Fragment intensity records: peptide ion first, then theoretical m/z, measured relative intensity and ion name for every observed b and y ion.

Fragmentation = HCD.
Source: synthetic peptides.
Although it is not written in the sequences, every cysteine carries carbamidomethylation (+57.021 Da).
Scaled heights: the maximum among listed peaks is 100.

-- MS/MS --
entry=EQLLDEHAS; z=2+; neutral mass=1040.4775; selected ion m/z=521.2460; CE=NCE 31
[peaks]
(258.108 44) b2+
(314.146 37) y3+
(336.153 9) y6++
(371.193 8) b3+
(392.695 6) y7++
(443.188 29) y4+
(558.215 100) y5+
(671.299 77) y6+
(784.384 61) y7+

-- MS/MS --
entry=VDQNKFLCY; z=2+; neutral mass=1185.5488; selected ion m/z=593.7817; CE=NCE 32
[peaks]
(182.081 93) y1+
(215.103 30) b2+
(342.112 100) y2+
(343.161 10) b3+
(455.196 7) y3+
(457.204 11) b4+
(585.299 17) b5+
(730.359 20) y5+
(732.367 50) b6+
(844.402 22) y6+
(845.452 45) b7+
(972.461 15) y7+
(1005.482 11) b8+
(1087.488 25) y8+

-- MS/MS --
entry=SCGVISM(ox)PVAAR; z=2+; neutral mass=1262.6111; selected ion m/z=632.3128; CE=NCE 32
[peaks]
(175.119 12) y1+
(246.156 7) y2+
(248.070 67) b2+
(305.091 100) b3+
(317.193 14) y3+
(330.679 1) y6++
(374.195 2) y7++
(404.160 44) b4+
(416.262 2) y4+
(430.737 3) y8++
(480.271 2) y9++
(513.314 69) y5+
(517.244 6) b5+
(604.276 1) b6+
(660.350 17) y6+
(747.382 78) y7+
(860.466 77) y8+
(959.534 9) y9+
(1016.556 44) y10+

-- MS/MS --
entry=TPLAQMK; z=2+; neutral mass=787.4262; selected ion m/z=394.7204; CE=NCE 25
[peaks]
(147.113 3) y1+
(199.108 8) b2+
(278.153 4) y2+
(295.670 2) y5++
(312.192 2) b3+
(344.197 100) y6++
(406.212 2) y3+
(477.249 21) y4+
(511.287 1) b5+
(590.333 34) y5+
(687.386 16) y6+

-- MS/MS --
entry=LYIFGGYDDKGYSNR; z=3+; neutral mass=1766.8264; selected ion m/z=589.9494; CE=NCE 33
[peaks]
(175.119 15) y1+
(277.155 45) b2+
(289.162 2) y2+
(362.690 3) y6++
(376.194 9) y3+
(390.239 3) b3+
(420.204 6) y7++
(477.717 5) y8++
(539.257 6) y4+
(559.249 8) y9++
(587.760 17) y10++
(596.279 37) y5+
(616.271 68) y11++
(689.805 100) y12++
(724.374 17) y6+
(746.347 58) y13++
(827.878 7) y14++
(839.401 16) y7+
(954.428 14) y8+
(1117.491 5) y9+
(1174.512 4) y10+
(1231.534 18) y11+
(1378.602 6) y12+

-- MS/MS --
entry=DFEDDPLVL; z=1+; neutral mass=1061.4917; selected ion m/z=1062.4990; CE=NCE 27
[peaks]
(231.170 5) y2+
(263.103 7) b2+
(392.145 12) b3+
(441.307 50) y4+
(507.172 9) b4+
(622.199 27) b5+
(719.252 19) b6+
(832.336 60) b7+
(931.404 100) b8+

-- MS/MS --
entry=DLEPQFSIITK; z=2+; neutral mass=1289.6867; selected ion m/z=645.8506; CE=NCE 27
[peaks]
(147.113 3) y1+
(229.118 46) b2+
(248.160 6) y2+
(358.161 14) b3+
(361.245 5) y3+
(418.747 3) y7++
(467.274 99) y8++
(474.329 3) y4+
(531.795 2) y9++
(561.361 8) y5+
(708.429 14) y6+
(836.488 5) y7+
(933.540 100) y8+
(1062.583 11) y9+

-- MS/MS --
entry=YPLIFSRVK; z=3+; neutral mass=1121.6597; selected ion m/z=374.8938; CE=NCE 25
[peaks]
(147.113 7) y1+
(246.181 2) y2+
(261.123 11) b2+
(318.695 10) y5++
(374.207 7) b3+
(375.237 60) y6++
(402.282 2) y3+
(431.779 31) y7++
(480.305 100) y8++
(487.292 2) b4+
(489.314 30) y4+
(636.383 76) y5+
(749.467 51) y6+
(862.551 13) y7+

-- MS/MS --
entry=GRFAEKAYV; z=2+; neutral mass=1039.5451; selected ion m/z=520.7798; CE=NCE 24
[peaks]
(118.086 1) y1+
(214.130 3) b2+
(281.150 33) y2+
(345.190 2) b6++
(352.187 4) y3+
(361.198 1) b3+
(380.709 15) b7++
(432.235 2) b4+
(462.240 100) b8++
(480.282 3) y4+
(561.278 11) b5+
(689.373 24) b6+
(760.410 36) b7+
(827.430 3) y7+
(923.473 2) b8+

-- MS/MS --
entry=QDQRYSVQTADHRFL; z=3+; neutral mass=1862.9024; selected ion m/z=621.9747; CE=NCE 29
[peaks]
(132.102 6) y1+
(244.093 8) b2+
(279.170 2) y2+
(286.669 19) y4++
(344.182 12) y5++
(372.151 15) b3+
(379.701 19) y6++
(389.678 17) b6++
(430.225 33) y7++
(435.271 10) y3+
(439.212 10) b7++
(503.241 21) b8++
(528.253 4) b4+
(543.788 6) y9++
(553.765 10) b9++
(572.330 100) y4+
(687.357 50) y5+
(691.316 4) b5+
(758.394 50) y6+
(778.348 27) b6+
(793.377 6) b13++
(810.916 17) y13++
(859.442 83) y7+
(868.429 12) y14++
(877.416 48) b7+
(987.501 27) y8+
(1005.475 12) b8+
(1106.522 4) b9+
(1292.587 6) b11+

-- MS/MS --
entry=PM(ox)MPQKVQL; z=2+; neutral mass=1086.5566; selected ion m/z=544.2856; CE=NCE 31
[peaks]
(132.102 18) y1+
(245.095 100) b2+
(260.160 17) y2+
(356.721 5) y6++
(376.136 30) b3+
(414.709 7) b7++
(478.738 16) b8++
(487.324 32) y4+
(601.247 58) b5+
(712.435 51) y6+
(729.342 16) b6+
(828.411 8) b7+
(843.476 29) y7+
(956.469 7) b8+
(990.511 7) y8+